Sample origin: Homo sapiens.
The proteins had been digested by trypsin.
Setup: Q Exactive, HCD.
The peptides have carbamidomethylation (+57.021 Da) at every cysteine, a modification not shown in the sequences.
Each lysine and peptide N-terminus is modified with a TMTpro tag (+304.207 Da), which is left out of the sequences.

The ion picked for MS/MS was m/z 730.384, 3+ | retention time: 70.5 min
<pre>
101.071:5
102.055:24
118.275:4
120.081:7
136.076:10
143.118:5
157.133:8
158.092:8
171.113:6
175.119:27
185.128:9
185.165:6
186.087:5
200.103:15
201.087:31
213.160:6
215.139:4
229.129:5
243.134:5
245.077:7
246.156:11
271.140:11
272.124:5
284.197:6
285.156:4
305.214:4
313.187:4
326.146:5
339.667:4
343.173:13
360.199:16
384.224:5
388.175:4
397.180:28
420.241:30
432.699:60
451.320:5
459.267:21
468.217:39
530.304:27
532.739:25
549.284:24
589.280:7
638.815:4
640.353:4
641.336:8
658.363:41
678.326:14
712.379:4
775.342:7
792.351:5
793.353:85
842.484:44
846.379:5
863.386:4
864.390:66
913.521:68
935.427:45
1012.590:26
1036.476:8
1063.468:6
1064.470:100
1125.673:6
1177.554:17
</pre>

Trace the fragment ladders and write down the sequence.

For the precursor at m/z 730.384 in charge state 3+, the neutral mass is 2188.130 Da.

The y series is read from the C-terminus and starts from water plus a proton (19.018):
y1 175.119: +156.101 = R
y2 246.156: +71.037 = A
y3 360.199: +114.043 = N
y4 459.267: +99.068 = V
y5 530.304: +71.037 = A
y6 658.363: +128.059 = Q
y8 842.484: +184.121 = a gap consistent with A + L/I
y9 913.521: +71.037 = A
y10 1012.590: +99.069 = V
y11 1125.673: +113.083 = L/I
The last y ion falls 1063.46 short of MH+, which corresponds to an unread stretch

b series from the N-terminal end, starting value H+ (1.007):
b1 420.241: +419.234 = perhaps D, after taking off the terminal +304.21
b2 549.284: +129.043 = E
b3 678.326: +129.042 = E
b4 793.353: +115.027 = D
b5 864.390: +71.037 = A
b6 935.427: +71.037 = A
b7 1064.470: +129.043 = E
b8 1177.554: +113.084 = L/I

That gives [gap 419.234]EEDAAELVA[gap 184.121]QAVNAR; these steps do not settle the rest. Read L as L or I.

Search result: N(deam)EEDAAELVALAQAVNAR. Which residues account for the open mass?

419.234 Da is (tmtpro)-N(deam), whose residues add up to 419.234.
184.121 Da is LA, whose residues add up to 184.121.
Peptide mass: 2188.130 Da (calculated).

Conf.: secure
Fragment assignments:
m/z 101.071: immonium Q
m/z 102.055: immonium E
m/z 143.118: internal VA-CO
m/z 157.133: internal AL-CO
m/z 158.092: y1-NH3
m/z 171.113: internal VA
m/z 175.119: y1
m/z 185.128: internal AL
m/z 185.165: internal LV-CO
m/z 186.087: internal NA
m/z 200.103: internal AQ
m/z 201.087: internal AE
m/z 213.160: internal LV
m/z 215.139: internal EL-CO
m/z 229.129: y2-NH3
m/z 243.134: internal EL
m/z 245.077: internal ED
m/z 246.156: y2
m/z 271.140: internal AQA
m/z 272.124: internal AAE
m/z 284.197: internal LVA
m/z 285.156: internal AVN
m/z 305.214: tag ion
m/z 313.187: internal LAQ
m/z 343.173: y3-NH3
m/z 360.199: y3
m/z 384.224: internal ALAQ
m/z 420.241: b1
m/z 459.267: y4
m/z 530.304: y5
m/z 549.284: b2
m/z 641.336: y6-NH3
m/z 658.363: y6
m/z 678.326: b3
m/z 712.379: y7-NH3
m/z 775.342: b4-H2O
m/z 793.353: b4
m/z 842.484: y8
m/z 846.379: b5-H2O
m/z 864.390: b5
m/z 913.521: y9
m/z 935.427: b6
m/z 1012.590: y10
m/z 1036.476: a7
m/z 1064.470: b7
m/z 1125.673: y11
m/z 1177.554: b8